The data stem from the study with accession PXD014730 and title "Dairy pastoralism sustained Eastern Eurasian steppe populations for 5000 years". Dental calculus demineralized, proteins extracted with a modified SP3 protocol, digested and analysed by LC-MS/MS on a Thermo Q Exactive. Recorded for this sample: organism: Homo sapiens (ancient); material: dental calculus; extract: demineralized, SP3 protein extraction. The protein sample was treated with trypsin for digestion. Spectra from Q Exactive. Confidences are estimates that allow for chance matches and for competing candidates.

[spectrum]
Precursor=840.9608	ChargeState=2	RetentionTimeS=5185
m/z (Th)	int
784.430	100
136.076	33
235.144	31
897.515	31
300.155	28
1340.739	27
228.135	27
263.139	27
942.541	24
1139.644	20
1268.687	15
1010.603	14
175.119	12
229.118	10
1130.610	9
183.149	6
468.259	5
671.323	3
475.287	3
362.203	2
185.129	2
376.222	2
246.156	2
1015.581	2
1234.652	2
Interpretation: LDALEELLPAQIEAR
Est. probability: 99%
Competing matches: none found
Mods: none
Molecular formula: C74H125N19O25
Monoisotopic mass: 1679.9094 Da
Precursor error: -1.4 ppm
Bonds covered: 9 of 14
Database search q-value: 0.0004
Residues the ladder does not order: L1-D2, P9-E13
Peak labels: y1 = 175.119 | y2 = 246.156 | y7 = 784.430 | y8 = 897.515 | y9 = 1010.603 | y10 = 1139.644 | y11 = 1268.687 | b2 = 229.118 | b3 = 300.155 | b6 = 671.323 | internal AL = 185.129